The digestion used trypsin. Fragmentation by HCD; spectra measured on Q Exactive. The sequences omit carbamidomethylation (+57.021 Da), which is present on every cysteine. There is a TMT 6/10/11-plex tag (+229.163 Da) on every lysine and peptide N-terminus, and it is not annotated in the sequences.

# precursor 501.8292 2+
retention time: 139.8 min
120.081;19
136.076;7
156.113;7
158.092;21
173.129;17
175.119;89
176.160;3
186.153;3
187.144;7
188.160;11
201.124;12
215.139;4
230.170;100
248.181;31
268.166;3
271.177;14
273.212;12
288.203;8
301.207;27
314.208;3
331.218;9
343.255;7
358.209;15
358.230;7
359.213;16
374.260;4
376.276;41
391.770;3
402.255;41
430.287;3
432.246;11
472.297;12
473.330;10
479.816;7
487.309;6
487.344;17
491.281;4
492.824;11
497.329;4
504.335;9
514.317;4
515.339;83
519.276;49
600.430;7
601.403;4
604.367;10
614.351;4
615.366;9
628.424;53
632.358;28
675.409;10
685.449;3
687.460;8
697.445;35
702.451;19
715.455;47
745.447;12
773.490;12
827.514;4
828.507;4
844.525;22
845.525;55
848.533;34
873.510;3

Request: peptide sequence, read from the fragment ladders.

Precursor m/z 501.8292 at 2+ works out to 1001.644 Da neutral mass.

The y ions, taken from the C-terminus, build up from water plus a proton (19.018):
y1 175.119: +156.101 = R
y2 288.203: +113.084 = L/I
y(n) 601.403: +313.200 = unidentified residues
y(n) 702.451: +101.048 = T
The last y ion falls 300.20 short of MH+, which corresponds to A with the terminal +229.16

Stepping through the b ions from the N-terminus, beginning from a proton (1.007):
b1 301.207: +300.200 = A with the terminal +229.16
b2 402.255: +101.048 = T
b3 515.339: +113.084 = L/I
b4 628.424: +113.085 = L/I
b5 715.455: +87.031 = S
End of the b ladder to MH+ - H2O: 269.19 = a gap, perhaps L/I + R

The matching sequence is ATLLSLR, which has a calculated mass of 1001.644 Da. The steps do not tell L from I, so the letters chosen there are not shown by the ladders.

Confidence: 0.98
Annotation: 175.119 = y1; 288.203 = y2; 601.403 = y5; 702.451 = y6; 301.207 = b1; 402.255 = b2; 515.339 = b3; 628.424 = b4; 715.455 = b5; 158.092 = y1-NH3; 271.177 = y2-NH3; 358.209 = y3-NH3; 497.329 = b3-H2O; 697.445 = b5-H2O; 273.212 = a1; 374.260 = a2; 487.344 = a3; 600.430 = a4; 687.460 = a5; 492.824 = precursor-H2O²⁺; 173.129 = internal LS-CO; 187.144 = internal TL-CO; 201.124 = internal LS; 215.139 = internal TL; 314.208 = internal LLS; 230.170 = tag ion